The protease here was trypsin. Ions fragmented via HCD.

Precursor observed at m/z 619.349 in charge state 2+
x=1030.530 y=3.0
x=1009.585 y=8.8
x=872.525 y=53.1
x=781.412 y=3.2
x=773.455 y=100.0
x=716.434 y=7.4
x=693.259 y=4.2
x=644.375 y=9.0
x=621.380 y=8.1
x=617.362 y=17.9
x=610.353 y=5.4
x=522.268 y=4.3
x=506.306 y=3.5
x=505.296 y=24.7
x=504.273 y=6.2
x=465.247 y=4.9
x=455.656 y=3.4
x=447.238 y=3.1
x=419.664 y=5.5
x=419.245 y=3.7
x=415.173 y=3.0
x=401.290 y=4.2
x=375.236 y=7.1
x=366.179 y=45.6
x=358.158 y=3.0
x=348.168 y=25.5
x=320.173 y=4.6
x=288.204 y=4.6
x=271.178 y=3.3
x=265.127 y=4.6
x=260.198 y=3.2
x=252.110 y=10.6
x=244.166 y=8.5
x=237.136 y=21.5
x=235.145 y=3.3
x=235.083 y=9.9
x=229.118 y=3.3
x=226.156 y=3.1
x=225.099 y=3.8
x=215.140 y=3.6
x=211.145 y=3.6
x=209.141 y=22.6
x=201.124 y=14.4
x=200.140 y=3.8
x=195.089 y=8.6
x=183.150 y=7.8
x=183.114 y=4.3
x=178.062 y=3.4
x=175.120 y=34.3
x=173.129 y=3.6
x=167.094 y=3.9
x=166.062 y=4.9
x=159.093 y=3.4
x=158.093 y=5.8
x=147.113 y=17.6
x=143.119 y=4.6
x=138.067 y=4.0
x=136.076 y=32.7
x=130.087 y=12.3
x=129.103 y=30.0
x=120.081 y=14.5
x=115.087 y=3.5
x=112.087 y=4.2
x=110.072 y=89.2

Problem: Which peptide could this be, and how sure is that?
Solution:
#1 EVHVGVLESLR 99%

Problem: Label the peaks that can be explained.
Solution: imm. H 110.072, imm. R-NH3 112.087, y1-NH3 158.093, y1 175.120, a2 201.124, internal VH-CO 209.141, b2 229.118, internal VH 237.136, y2-NH3 271.178, y2 288.204, b3-H2O 348.168, b3 366.179, y3 375.236, b4-H2O 447.238, b4 465.247, y9++ 505.296, b5 522.268, y5 617.362, y6 716.434, y7 773.455, y8 872.525, y9 1009.585

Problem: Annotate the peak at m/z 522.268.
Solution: The peak at m/z 522.268 is the ion b5, which here means the first 5 residues (EVHVG), charge 1+.